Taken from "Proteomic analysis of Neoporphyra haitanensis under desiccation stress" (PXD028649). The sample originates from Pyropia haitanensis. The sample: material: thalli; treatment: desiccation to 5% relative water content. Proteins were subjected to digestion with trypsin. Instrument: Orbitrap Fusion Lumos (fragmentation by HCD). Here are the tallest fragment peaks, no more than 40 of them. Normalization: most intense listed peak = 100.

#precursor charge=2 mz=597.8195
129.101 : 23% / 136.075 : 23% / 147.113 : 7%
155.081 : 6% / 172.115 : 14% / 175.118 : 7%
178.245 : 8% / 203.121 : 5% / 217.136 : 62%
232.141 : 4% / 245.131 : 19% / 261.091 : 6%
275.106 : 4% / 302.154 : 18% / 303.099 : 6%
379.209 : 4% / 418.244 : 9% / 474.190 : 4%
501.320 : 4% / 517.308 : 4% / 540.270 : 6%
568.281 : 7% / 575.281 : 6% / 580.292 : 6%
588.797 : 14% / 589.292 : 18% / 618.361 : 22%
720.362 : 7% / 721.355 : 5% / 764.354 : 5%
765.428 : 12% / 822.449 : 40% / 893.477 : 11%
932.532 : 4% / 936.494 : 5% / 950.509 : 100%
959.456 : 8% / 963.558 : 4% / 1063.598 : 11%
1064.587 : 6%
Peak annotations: 175.118 -> y1 | 232.141 -> y2 | 418.244 -> y4 | 517.308 -> y5 | 618.361 -> y6 | 765.428 -> y7 | 822.449 -> y8 | 893.477 -> y9 | 950.509 -> y10 | 1063.598 -> y11 | 245.131 -> b2 | 302.154 -> b3 | 217.136 -> a2
Sequence: MLGAGFTVSVGR
Reliability: very strong, 99%
Close rivals: none found
Mods: none
Intensity explained: 60%
Backbone bonds with an ion: 10 of 11
Protein match: Uncharacterized protein (I4F81_003587, A0ACC3BSJ9)
Position in protein: 405-416